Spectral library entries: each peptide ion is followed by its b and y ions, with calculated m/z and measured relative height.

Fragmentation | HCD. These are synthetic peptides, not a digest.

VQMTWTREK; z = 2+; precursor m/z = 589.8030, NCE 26
[951.472,1.000] [y7]; [228.134,0.754] [b2]; [820.431,0.480] [y6]; [540.269,0.420] [y8++]; [476.239,0.196] [y7++];
[719.383,0.157] [y5]; [533.304,0.121] [y4]; [147.113,0.120] [y1]; [432.257,0.051] [y3]; [359.175,0.041] [b3]

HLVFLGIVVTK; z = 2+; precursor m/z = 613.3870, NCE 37
[251.150,1.000] [b2]; [147.113,0.488] [y1]; [667.393,0.453] [b6]; [780.477,0.413] [b7]; [248.160,0.360] [y2];
[350.219,0.214] [b3]; [347.229,0.199] [y3]; [975.624,0.189] [y9]; [879.545,0.184] [b8]; [446.297,0.184] [y4];
[616.403,0.133] [y6]; [876.555,0.122] [y8]; [610.371,0.109] [b5]; [497.287,0.109] [b4]; [729.487,0.093] [y7];
[1088.708,0.063] [y10]; [334.200,0.016] [b6++]

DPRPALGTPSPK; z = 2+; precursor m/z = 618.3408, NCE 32
[560.827,1.000] [y11++]; [244.166,0.116] [y2]; [867.493,0.040] [y9]; [428.250,0.021] [y4]; [147.113,0.014] [y1];
[586.320,0.006] [y6]; [331.198,0.005] [y3]; [808.431,0.004] [b8]; [512.301,0.003] [y10++]; [529.298,0.002] [y5];
[699.404,0.002] [y7]; [650.362,0.002] [b6]; [369.188,0.002] [b3]; [707.383,0.001] [b7]; [213.087,0.001] [b2]

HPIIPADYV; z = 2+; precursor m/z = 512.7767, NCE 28
[744.404,1.000] [b7]; [461.287,0.467] [b4]; [907.467,0.375] [b8]; [281.150,0.288] [y2]; [118.086,0.264] [y1];
[235.119,0.154] [b2]; [629.377,0.097] [b6]; [279.674,0.075] [b5++]; [564.266,0.060] [y5]; [348.203,0.052] [b3];
[315.192,0.016] [b6++]

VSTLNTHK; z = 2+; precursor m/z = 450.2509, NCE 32
[800.426,1.000] [y7]; [713.394,0.706] [y6]; [612.346,0.409] [y5]; [499.262,0.395] [y4]; [400.717,0.284] [y7++];
[187.108,0.266] [b2]; [284.172,0.257] [y2]; [147.113,0.193] [y1]; [357.201,0.165] [y6++]; [385.219,0.162] [y3];
[306.677,0.038] [y5++]